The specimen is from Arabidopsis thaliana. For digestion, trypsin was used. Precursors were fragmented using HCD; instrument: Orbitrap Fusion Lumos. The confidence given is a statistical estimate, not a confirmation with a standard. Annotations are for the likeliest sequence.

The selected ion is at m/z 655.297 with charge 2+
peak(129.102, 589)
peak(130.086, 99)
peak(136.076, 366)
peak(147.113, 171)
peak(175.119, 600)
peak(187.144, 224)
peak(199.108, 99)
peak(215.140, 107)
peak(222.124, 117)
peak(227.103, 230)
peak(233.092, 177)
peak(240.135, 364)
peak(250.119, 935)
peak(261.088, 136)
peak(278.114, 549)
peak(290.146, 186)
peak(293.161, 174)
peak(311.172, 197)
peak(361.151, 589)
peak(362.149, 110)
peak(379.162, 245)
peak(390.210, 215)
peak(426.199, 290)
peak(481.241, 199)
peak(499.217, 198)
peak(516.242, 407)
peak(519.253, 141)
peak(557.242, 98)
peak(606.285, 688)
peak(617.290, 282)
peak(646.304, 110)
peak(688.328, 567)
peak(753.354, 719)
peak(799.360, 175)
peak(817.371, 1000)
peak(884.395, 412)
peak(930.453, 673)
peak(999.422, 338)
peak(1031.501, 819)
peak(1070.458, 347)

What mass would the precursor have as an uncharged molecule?
By the relation M = (m/z − 1.00728) × 2, M is 1308.579 Da.

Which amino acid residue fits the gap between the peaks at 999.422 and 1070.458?
Observed difference: 71.036. Matching residue: alanine (A). Residue mass: 71.037.

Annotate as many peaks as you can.
* 175.119 = y1
* 390.210 = y3
* 519.253 = y4
* 606.285 = y5
* 753.354 = y6
* 884.395 = y7
* 999.422 = y8
* 1070.458 = y9
* 240.135 = b2
* 311.172 = b3
* 426.199 = b4
* 557.242 = b5
* 222.124 = b2-H2O
* 293.161 = b3-H2O

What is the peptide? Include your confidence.
[Gln->pyro-Glu]-QKADMFSESQR
Match confidence: 99%

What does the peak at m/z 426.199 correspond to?
The signal at m/z 426.199 corresponds to b4, namely the first 4 residues (QKAD), charge 1+.

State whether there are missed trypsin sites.
The sequence shows 1: after K2.

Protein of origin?
Probable ATP synthase 24 kDa subunit, mitochondrial (At2g21870, Q9SJ12), residues 92 to 102 (other genes whose proteins hold it: 3).